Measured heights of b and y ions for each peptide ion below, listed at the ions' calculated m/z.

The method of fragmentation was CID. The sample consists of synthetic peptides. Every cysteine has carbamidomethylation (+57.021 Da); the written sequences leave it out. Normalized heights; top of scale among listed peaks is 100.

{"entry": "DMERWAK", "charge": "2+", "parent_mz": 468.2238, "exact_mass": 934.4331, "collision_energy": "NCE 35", "x": [147.11, 218.15, 247.07, 266.61, 280.67, 345.19, 359.65, 376.12, 395.17, 404.23, 410.71, 532.22, 560.33, 689.37, 718.30, 789.33, 820.41], "h": [5, 2, 5, 1, 2, 3, 2, 2, 2, 4, 100, 5, 15, 16, 7, 44, 1], "ann": ["y_1", "y_2", "b_2", "b_4++", "y_4++", "y_5++", "b_5++", "b_3", "b_6++", "y_3", "y_6++", "b_4", "y_4", "y_5", "b_5", "b_6", "y_6"]}

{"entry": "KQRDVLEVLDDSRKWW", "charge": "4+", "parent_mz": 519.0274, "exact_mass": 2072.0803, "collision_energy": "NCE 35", "x": [205.10, 247.49, 257.16, 260.14, 264.65, 290.50, 293.15, 314.18, 323.52, 331.49, 338.19, 361.22, 369.19, 370.72, 391.18, 399.56, 402.21, 413.26, 435.25, 439.22, 445.22, 482.92, 484.78, 496.73, 515.94, 518.95, 519.27, 528.29, 541.32, 553.27, 554.28, 561.64, 598.84, 602.81, 627.36, 656.35, 667.33, 675.37, 723.87, 740.44, 762.40, 773.41, 777.92, 830.92, 841.96, 869.48, 877.43, 968.55, 992.46, 1081.64, 1105.54, 1196.66, 1204.61, 1311.69, 1333.65], "h": [7, 1, 1, 1, 4, 1, 1, 2, 1, 1, 1, 1, 1, 6, 4, 1, 1, 1, 6, 33, 1, 1, 12, 7, 1, 1, 1, 5, 12, 9, 8, 7, 18, 14, 4, 100, 30, 4, 8, 3, 2, 13, 1, 1, 2, 4, 2, 1, 2, 1, 1, 1, 1, 1, 1], "ann": ["y_1", "b_6+++", "b_2", "y_3++", "b_4++", "b_7+++", "y_6+++", "b_5++", "b_8+++", "y_7+++", "y_4++", "b_9+++", "y_8+++", "b_6++", "y_2", "b_10+++", "y_9+++", "b_3", "b_7++", "y_6++", "y_10+++", "y_11+++", "b_8++", "y_7++", "y_12+++", "b_13+++", "y_3", "b_4", "b_9++", "y_8++", "y_13+++", "b_14+++", "b_10++", "y_9++", "b_5", "b_11++", "y_10++", "y_4", "y_11++", "b_6", "y_5", "y_12++", "b_13++", "y_13++", "b_14++", "b_7", "y_6", "b_8", "y_7", "b_9", "y_8", "b_10", "y_9", "b_11", "y_10"]}

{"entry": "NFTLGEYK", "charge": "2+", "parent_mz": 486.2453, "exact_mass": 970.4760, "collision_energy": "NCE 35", "x": [147.11, 248.62, 262.12, 310.18, 355.69, 363.17, 429.22, 439.22, 476.25, 496.24, 533.27, 609.32, 662.31, 710.37, 825.38, 857.44], "h": [1, 1, 31, 9, 1, 6, 6, 1, 2, 17, 1, 21, 3, 100, 1, 2], "ann": ["y_1", "y_4++", "b_2", "y_2", "y_6++", "b_3", "y_7++", "y_3", "b_4", "y_4", "b_5", "y_5", "b_6", "y_6", "b_7", "y_7"]}

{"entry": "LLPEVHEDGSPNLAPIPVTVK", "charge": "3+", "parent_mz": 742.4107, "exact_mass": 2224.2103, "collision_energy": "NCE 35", "x": [227.18, 246.18, 272.18, 324.23, 328.72, 345.20, 347.23, 377.25, 412.77, 453.27, 467.24, 469.31, 526.33, 539.26, 543.35, 552.34, 574.86, 587.79, 618.37, 644.81, 646.88, 656.43, 689.40, 701.35, 704.40, 736.87, 753.49, 768.92, 785.40, 818.44, 824.52, 837.45, 841.94, 933.47, 937.61, 990.49, 990.53, 1000.03, 1040.06, 1051.65, 1077.52, 1148.70, 1235.74, 1288.62, 1292.76, 1401.70, 1472.74], "h": [1, 1, 1, 1, 1, 1, 1, 7, 3, 1, 1, 1, 1, 1, 9, 1, 32, 1, 1, 9, 1, 1, 1, 40, 2, 1, 100, 1, 1, 1, 20, 1, 3, 2, 3, 2, 2, 37, 1, 1, 13, 2, 1, 1, 1, 1, 4], "ann": ["b_2", "y_2", "y_5++", "b_3", "y_6++", "b_6++", "y_3", "y_7++", "y_8++", "b_4", "b_8++", "y_9++", "y_10++", "b_10++", "y_5", "b_5", "y_11++", "b_11++", "y_12++", "b_12++", "y_13++", "y_6", "b_6", "b_13++", "y_14++", "b_14++", "y_7", "y_15++", "b_15++", "b_7", "y_8", "y_16++", "b_16++", "b_8", "y_9", "b_9", "b_19++", "y_19++", "b_20++", "y_10", "b_10", "y_11", "y_12", "b_12", "y_13", "b_13", "b_14"]}

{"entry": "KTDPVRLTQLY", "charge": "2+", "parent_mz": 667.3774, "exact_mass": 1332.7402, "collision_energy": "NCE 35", "x": [230.15, 271.15, 295.17, 345.18, 397.23, 423.22, 442.23, 456.27, 495.29, 520.30, 524.27, 541.30, 576.84, 603.33, 637.36, 697.40, 793.46, 810.48, 892.53, 911.53, 989.58, 1039.59, 1104.60, 1152.67, 1205.65], "h": [4, 1, 4, 41, 1, 1, 1, 3, 1, 23, 1, 3, 63, 1, 1, 3, 4, 7, 1, 5, 100, 6, 13, 2, 21], "ann": ["b_2", "b_5++", "y_2", "b_3", "y_6++", "y_3", "b_4", "b_8++", "y_8++", "b_9++", "y_4", "b_5", "b_10++", "y_10++", "y_5", "b_6", "y_6", "b_7", "y_7", "b_8", "y_8", "b_9", "y_9", "b_10", "y_10"]}

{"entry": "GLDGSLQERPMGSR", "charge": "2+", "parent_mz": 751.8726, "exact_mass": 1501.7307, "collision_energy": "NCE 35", "x": [262.15, 286.14, 319.17, 343.16, 416.71, 430.19, 450.21, 480.74, 527.27, 537.28, 543.28, 547.27, 592.79, 621.30, 666.82, 671.34, 703.37, 723.36, 832.41, 956.48, 960.47, 1053.53, 1184.57, 1217.61, 1241.59, 1328.63, 1332.63], "h": [2, 4, 10, 8, 27, 6, 8, 4, 1, 13, 4, 100, 4, 30, 20, 13, 71, 18, 43, 56, 1, 7, 4, 3, 9, 13, 1], "ann": ["y_2", "b_3", "y_3", "b_4", "y_7++", "b_5", "y_4", "y_8++", "b_10++", "y_9++", "b_6", "y_5", "b_11++", "b_12++", "y_12++", "b_7", "y_6", "y_13++", "y_7", "b_9", "y_8", "b_10", "b_11", "y_11", "b_12", "b_13", "y_12"]}

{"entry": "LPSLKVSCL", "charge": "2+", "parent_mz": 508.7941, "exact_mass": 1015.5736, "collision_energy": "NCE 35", "x": [211.14, 270.18, 292.13, 298.18, 319.72, 360.21, 363.23, 379.16, 403.73, 411.26, 443.25, 452.25, 478.23, 539.36, 606.33, 638.42, 719.41, 725.46, 806.44, 885.49, 903.50], "h": [8, 1, 3, 2, 1, 1, 1, 2, 1, 2, 8, 100, 2, 2, 7, 3, 4, 3, 24, 3, 7], "ann": ["b_2", "b_5++", "y_2", "b_3", "b_6++", "y_6++", "b_7++", "y_3", "y_7++", "b_4", "b_8++", "y_8++", "y_4", "b_5", "y_5", "b_6", "y_6", "b_7", "y_7", "b_8", "y_8"]}

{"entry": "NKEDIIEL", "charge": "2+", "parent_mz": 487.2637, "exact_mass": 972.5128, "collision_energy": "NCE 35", "x": [243.15, 244.11, 261.14, 357.20, 372.19, 374.23, 421.72, 430.24, 487.31, 600.30, 602.34, 713.38, 731.38, 842.43, 859.48], "h": [66, 6, 28, 9, 2, 29, 79, 1, 1, 46, 2, 100, 9, 71, 1], "ann": ["b_2", "b_4++", "y_2", "b_6++", "b_3", "y_3", "b_7++", "y_7++", "y_4", "b_5", "y_5", "b_6", "y_6", "b_7", "y_7"]}

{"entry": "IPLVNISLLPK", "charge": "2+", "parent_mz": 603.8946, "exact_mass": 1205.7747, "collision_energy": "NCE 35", "x": [211.14, 244.17, 324.23, 357.25, 423.30, 442.28, 470.33, 498.83, 537.34, 547.35, 557.37, 650.42, 670.45, 737.46, 784.49, 850.54, 883.56, 963.62, 996.65, 1060.68, 1093.70], "h": [5, 11, 2, 5, 4, 1, 3, 2, 5, 100, 9, 3, 9, 2, 23, 6, 18, 13, 15, 1, 4], "ann": ["b_2", "y_2", "b_3", "y_3", "b_4", "y_8++", "y_4", "y_9++", "b_5", "y_10++", "y_5", "b_6", "y_6", "b_7", "y_7", "b_8", "y_8", "b_9", "y_9", "b_10", "y_10"]}

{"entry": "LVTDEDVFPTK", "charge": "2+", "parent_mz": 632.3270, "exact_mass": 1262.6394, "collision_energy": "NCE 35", "x": [213.16, 248.16, 296.18, 314.21, 345.21, 353.69, 418.21, 429.23, 492.28, 526.25, 558.28, 575.78, 591.35, 673.30, 706.38, 772.37, 835.42, 919.44, 950.45, 1016.49, 1051.49, 1117.54, 1150.56], "h": [13, 1, 1, 4, 33, 1, 1, 5, 33, 13, 4, 6, 5, 4, 8, 19, 8, 24, 12, 1, 100, 4, 2], "ann": ["b_2", "y_2", "y_5++", "b_3", "y_3", "y_6++", "y_7++", "b_4", "y_4", "y_9++", "b_5", "y_10++", "y_5", "b_6", "y_6", "b_7", "y_7", "b_8", "y_8", "b_9", "y_9", "b_10", "y_10"]}

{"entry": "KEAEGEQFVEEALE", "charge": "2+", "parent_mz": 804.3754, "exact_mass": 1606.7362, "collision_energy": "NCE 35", "x": [258.14, 261.14, 329.18, 332.18, 458.22, 460.21, 461.22, 515.25, 574.27, 590.27, 638.79, 644.29, 674.31, 689.34, 730.85, 772.35, 836.40, 919.42, 964.46, 1018.48, 1093.50, 1147.53, 1150.53, 1276.57, 1279.57, 1347.61, 1350.61, 1460.69, 1479.65], "h": [1, 6, 2, 2, 4, 1, 4, 2, 3, 9, 9, 10, 47, 7, 100, 13, 4, 9, 4, 28, 1, 15, 2, 10, 2, 20, 1, 2, 1], "ann": ["b_2", "y_2", "b_3", "y_3", "b_4", "b_8++", "y_4", "b_5", "b_10++", "y_5", "b_11++", "b_6", "b_12++", "y_6", "b_13++", "b_7", "y_7", "b_8", "y_8", "b_9", "y_9", "b_10", "y_10", "b_11", "y_11", "b_12", "y_12", "b_13", "y_13"]}

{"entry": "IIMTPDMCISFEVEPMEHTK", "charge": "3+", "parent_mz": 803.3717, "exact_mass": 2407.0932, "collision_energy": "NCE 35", "x": [227.18, 248.16, 323.15, 358.22, 371.68, 385.22, 436.20, 459.26, 485.74, 514.26, 550.26, 556.32, 623.79, 645.30, 667.31, 671.34, 723.85, 742.36, 869.39, 871.40, 926.90, 962.41, 970.47, 975.43, 1025.95, 1075.50, 1080.98, 1091.47, 1099.51, 1131.50, 1148.01, 1162.53, 1246.58, 1309.60, 1333.61, 1438.64, 1446.69, 1537.71, 1606.72, 1666.75, 1737.76, 1852.79], "h": [1, 1, 1, 1, 1, 1, 1, 3, 1, 1, 1, 1, 1, 1, 1, 1, 1, 4, 1, 2, 1, 1, 1, 50, 25, 1, 1, 100, 1, 1, 2, 1, 1, 1, 1, 1, 1, 1, 1, 1, 1, 1], "ann": ["b_2", "y_2", "y_5++", "b_3", "y_6++", "y_3", "y_7++", "b_4", "y_8++", "y_4", "y_9++", "b_5", "y_10++", "y_5", "y_11++", "b_6", "y_12++", "y_6", "y_14++", "y_7", "y_15++", "b_8", "y_8", "y_16++", "y_17++", "b_9", "b_18++", "y_18++", "y_9", "b_19++", "y_19++", "b_10", "y_10", "b_11", "y_11", "b_12", "y_12", "b_13", "y_13", "b_14", "y_14", "y_15"]}

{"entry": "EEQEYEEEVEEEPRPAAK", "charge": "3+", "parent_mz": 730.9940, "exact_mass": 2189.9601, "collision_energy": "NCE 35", "x": [259.09, 320.20, 384.72, 386.24, 387.15, 449.24, 513.76, 516.19, 542.34, 563.30, 627.82, 639.39, 679.26, 692.34, 756.86, 768.44, 808.30, 838.39, 897.48, 902.92, 903.37, 937.34, 951.90, 966.94, 987.42, 1026.52, 1031.47, 1066.38, 1125.59, 1165.45, 1294.50, 1423.54, 1552.58], "h": [3, 3, 3, 2, 1, 4, 19, 2, 1, 8, 16, 18, 2, 37, 85, 1, 1, 100, 1, 48, 48, 1, 1, 18, 1, 1, 2, 1, 1, 1, 1, 1, 1], "ann": ["b_2", "y_6++", "y_7++", "y_4", "b_3", "y_8++", "y_9++", "b_4", "y_5", "y_10++", "y_11++", "y_6", "b_5", "y_12++", "y_13++", "y_7", "b_6", "y_14++", "y_8", "y_15++", "b_14++", "b_7", "b_15++", "y_16++", "b_16++", "y_9", "y_17++", "b_8", "y_10", "b_9", "b_10", "b_11", "b_12"]}